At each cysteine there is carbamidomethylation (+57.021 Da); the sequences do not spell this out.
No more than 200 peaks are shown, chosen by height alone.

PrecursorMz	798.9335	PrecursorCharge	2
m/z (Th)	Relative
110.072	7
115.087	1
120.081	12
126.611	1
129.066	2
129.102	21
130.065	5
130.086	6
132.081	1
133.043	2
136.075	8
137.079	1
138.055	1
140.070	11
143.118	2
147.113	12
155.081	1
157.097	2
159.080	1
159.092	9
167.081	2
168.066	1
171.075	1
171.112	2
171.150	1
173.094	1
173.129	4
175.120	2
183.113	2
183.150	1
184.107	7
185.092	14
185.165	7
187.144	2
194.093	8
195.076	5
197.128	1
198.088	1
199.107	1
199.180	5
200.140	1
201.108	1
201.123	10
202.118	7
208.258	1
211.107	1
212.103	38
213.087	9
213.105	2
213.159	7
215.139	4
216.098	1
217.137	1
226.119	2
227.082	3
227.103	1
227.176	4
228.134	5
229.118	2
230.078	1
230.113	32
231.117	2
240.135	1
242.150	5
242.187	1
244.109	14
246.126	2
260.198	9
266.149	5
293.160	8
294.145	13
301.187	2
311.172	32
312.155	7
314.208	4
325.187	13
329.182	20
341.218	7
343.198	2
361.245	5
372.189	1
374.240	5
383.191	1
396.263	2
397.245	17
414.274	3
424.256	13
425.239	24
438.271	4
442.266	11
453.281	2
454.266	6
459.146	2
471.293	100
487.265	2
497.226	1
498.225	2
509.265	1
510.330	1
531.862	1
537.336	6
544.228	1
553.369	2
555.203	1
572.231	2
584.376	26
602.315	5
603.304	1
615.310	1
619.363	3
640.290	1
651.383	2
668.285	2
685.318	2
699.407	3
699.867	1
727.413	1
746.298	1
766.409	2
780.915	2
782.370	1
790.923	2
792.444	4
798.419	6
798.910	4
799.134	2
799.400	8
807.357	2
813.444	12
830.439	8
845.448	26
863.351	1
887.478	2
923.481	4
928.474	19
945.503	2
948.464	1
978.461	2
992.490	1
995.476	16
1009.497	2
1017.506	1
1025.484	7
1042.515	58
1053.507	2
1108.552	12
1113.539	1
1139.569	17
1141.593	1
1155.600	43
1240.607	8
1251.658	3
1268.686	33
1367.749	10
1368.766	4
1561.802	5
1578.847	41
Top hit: QTVLLNDNDLPNLK
Confidence: 99%
Competing matches: none close
Theoretical neutral mass: 1595.8519 Da; Precursor mass error: +0.4 ppm; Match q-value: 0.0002; Neutral mass: 1595.852 Da; Residues the ladder does not order: Q1-T2
Peaks accounted for:
471.293  y(4)
1042.515  y(9)
1155.600  y(10)
212.103  b(2)-H2O
1268.686  y(11)
311.172  b(3)-H2O
230.113  b(2)
584.376  y(5)
425.239  b(4)-NH3
129.102  y(1)-H2O
329.182  b(3)
928.474  y(8)
995.476  b(9)-H2O
325.187  int. LPN
424.256  b(4)-H2O
813.444  y(7)
147.113  y(1)
442.266  b(4)
1367.749  y(12)
201.123  int. TV
260.198  y(2)
213.087  b(2)-NH3
312.155  b(3)-NH3
202.118  a(2)
341.218  int. LLN
185.165  int. VL-CO
1025.484  y(9)-NH3
213.159  int. VL
130.086  y(1)-NH3
454.266  y(4)-NH3
537.336  b(5)-H2O
199.180  int. LL-CO
228.134  int. LN
374.240  y(3)
438.271  int. LPNL
314.208  int. TVL
173.129  int. TV-CO
227.176  int. LL
414.274  a(4)
699.407  y(6)
1251.658  y(11)-NH3
229.118  int. DL
459.146  int. NDND
766.409  b(7)-H2O
301.187  a(3)
651.383  b(6)-H2O
183.113  int. TV-H2O
231.117  b(2) M+1
213.105  b(2)-H2O M+1
453.281  y(4)-H2O
230.078  int. ND
242.187  y(2)-H2O
200.140  int. LN-CO

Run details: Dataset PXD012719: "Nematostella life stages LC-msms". This sample is of Nematostella vectensis origin. The digestion used trypsin. Spectra from Q Exactive. Fragment m/z values are singly charged equivalents where a charge could be assigned, and as recorded otherwise.